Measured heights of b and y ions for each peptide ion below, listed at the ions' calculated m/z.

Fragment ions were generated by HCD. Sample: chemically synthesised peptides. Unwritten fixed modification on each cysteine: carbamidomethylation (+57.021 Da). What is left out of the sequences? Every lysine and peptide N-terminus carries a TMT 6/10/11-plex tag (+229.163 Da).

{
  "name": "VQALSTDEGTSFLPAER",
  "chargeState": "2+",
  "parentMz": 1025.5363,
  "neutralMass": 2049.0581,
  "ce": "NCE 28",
  "msms": [[175.119, 40, "y1"], [329.239, 86, "b1"], [457.297, 66, "b2"], [472.251, 78, "y4"], [528.334, 54, "b3"], [585.336, 20, "y5"], [641.418, 75, "b4"], [728.450, 31, "b5"], [819.436, 13, "y7"], [861.421, 9, "y16^2"], [944.525, 100, "b7"], [977.505, 45, "y9"], [1073.568, 32, "b8"], [1106.548, 94, "y10"], [1130.589, 9, "b9"], [1221.575, 12, "y11"], [1322.622, 24, "y12"], [1409.654, 62, "y13"], [1465.737, 14, "b12"], [1522.738, 27, "y14"], [1578.821, 41, "b13"], [1593.776, 14, "y15"], [1721.834, 22, "y16"], [1875.954, 11, "b16"]]
}

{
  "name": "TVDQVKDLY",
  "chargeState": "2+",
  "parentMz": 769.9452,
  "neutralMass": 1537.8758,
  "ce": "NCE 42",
  "msms": [[331.218, 42, "b1"], [430.286, 17, "b2"], [545.313, 100, "b3"], [565.353, 5, "b6^2"], [622.866, 29, "b7^2"], [673.372, 47, "b4"], [679.408, 1, "b8^2"], [767.450, 17, "y4"], [772.440, 16, "b5"], [866.518, 6, "y5"], [994.577, 6, "y6"], [1109.604, 4, "y7"], [1208.672, 2, "y8"]]
}

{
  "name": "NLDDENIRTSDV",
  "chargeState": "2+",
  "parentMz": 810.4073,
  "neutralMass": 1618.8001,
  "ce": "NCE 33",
  "msms": [[233.113, 3, "y2"], [344.213, 12, "b1"], [457.297, 5, "b2"], [572.324, 31, "b3"], [600.315, 15, "b8^2"], [650.838, 4, "b9^2"], [687.351, 29, "b4"], [694.354, 3, "b10^2"], [751.868, 100, "b11^2"], [816.394, 15, "b5"], [930.437, 15, "b6"], [933.464, 24, "y8"], [1043.521, 8, "b7"], [1048.491, 20, "y9"], [1163.517, 6, "y10"], [1276.602, 6, "y11"]]
}

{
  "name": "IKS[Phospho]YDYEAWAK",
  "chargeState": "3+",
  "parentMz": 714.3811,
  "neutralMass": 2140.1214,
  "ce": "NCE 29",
  "msms": [[317.200, 5, "y3^2"], [343.254, 33, "b1"], [350.760, 22, "b2^2"], [376.276, 68, "y1"], [434.259, 7, "b3^2"], [447.313, 89, "y2"], [515.791, 3, "b4^2"], [573.304, 100, "b5^2"], [633.392, 66, "y3"], [654.836, 25, "b6^2"], [704.429, 61, "y4"], [719.357, 49, "b7^2"], [754.876, 33, "b8^2"], [833.472, 23, "y5"], [847.915, 6, "b9^2"], [883.434, 5, "b10^2"], [996.535, 50, "y6"], [1111.562, 8, "y7"], [1274.625, 13, "y8"]]
}

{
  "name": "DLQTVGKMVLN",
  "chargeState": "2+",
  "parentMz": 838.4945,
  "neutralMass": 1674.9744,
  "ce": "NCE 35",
  "msms": [[246.145, 2, "y2"], [345.197, 100, "b1"], [458.281, 27, "b2"], [586.340, 40, "b3"], [600.871, 60, "b7^2"], [666.391, 83, "b8^2"], [687.387, 28, "b4"], [715.926, 75, "b9^2"], [772.468, 51, "b10^2"], [786.456, 24, "b5"], [833.512, 4, "y5"], [843.477, 10, "b6"], [890.533, 21, "y6"], [989.602, 9, "y7"], [1090.649, 9, "y8"], [1200.735, 4, "b7"], [1218.708, 6, "y9"], [1331.792, 9, "y10"]]
}

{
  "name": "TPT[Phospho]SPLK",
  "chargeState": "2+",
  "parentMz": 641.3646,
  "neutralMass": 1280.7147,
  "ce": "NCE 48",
  "msms": [[331.218, 82, "b1"], [376.276, 100, "y1"], [489.360, 19, "y2"], [586.413, 62, "y3"], [673.445, 21, "y4"]]
}

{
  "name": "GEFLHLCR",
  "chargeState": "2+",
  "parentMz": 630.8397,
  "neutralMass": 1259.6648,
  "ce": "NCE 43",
  "msms": [[175.119, 52, "y1"], [287.192, 14, "b1"], [335.150, 17, "y2"], [407.226, 12, "b5^2"], [416.234, 72, "b2"], [448.234, 12, "y3"], [463.768, 1, "b6^2"], [563.303, 100, "b3"], [585.293, 13, "y4"], [676.387, 83, "b4"], [698.377, 5, "y5"], [813.446, 9, "b5"], [845.445, 6, "y6"]]
}

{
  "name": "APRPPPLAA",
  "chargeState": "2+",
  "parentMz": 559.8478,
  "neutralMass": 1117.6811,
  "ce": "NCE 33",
  "msms": [[161.092, 21, "y2"], [301.207, 76, "b1"], [326.211, 1, "b4^2"], [371.229, 7, "y4"], [374.737, 11, "b5^2"], [423.263, 17, "b6^2"], [468.282, 20, "y5"], [479.805, 63, "b7^2"], [515.324, 100, "b8^2"], [554.361, 42, "b3"], [565.334, 71, "y6"], [651.414, 1, "b4"], [818.488, 50, "y8"], [958.604, 6, "b7"]]
}

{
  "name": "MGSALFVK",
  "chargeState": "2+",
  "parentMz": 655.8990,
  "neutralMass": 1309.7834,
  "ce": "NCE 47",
  "msms": [[361.211, 44, "b1"], [376.276, 84, "y1"], [418.232, 35, "b2"], [475.344, 34, "y2"], [505.264, 85, "b3"], [576.301, 100, "b4"], [622.413, 24, "y3"], [689.385, 55, "b5"], [735.497, 6, "y4"], [806.534, 2, "y5"], [836.454, 18, "b6"], [893.566, 1, "y6"], [935.522, 3, "b7"], [950.587, 3, "y7"]]
}

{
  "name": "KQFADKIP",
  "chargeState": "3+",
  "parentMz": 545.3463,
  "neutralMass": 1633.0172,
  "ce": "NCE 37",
  "msms": [[116.071, 10, "y1"], [229.155, 12, "y2"], [294.218, 21, "b1^2"], [358.247, 29, "b2^2"], [431.781, 17, "b3^2"], [467.300, 11, "b4^2"], [524.813, 100, "b5^2"], [586.413, 30, "y3"], [587.428, 14, "b1"], [701.440, 9, "y4"], [703.442, 12, "b6^2"], [759.984, 5, "b7^2"], [772.477, 10, "y5"], [919.545, 8, "y6"], [1048.619, 8, "b5"]]
}

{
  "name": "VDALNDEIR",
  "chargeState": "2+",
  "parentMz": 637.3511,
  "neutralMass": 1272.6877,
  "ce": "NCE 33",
  "msms": [[175.119, 46, "y1"], [288.203, 100, "y2"], [329.239, 21, "b1"], [417.246, 61, "y3"], [444.266, 54, "b2"], [515.303, 22, "b3"], [532.273, 4, "y4"], [628.387, 30, "b4"], [646.315, 5, "y5"], [742.430, 13, "b5"], [759.400, 6, "y6"], [830.437, 48, "y7"], [857.457, 72, "b6"], [945.464, 25, "y8"], [986.499, 68, "b7"], [1099.583, 13, "b8"]]
}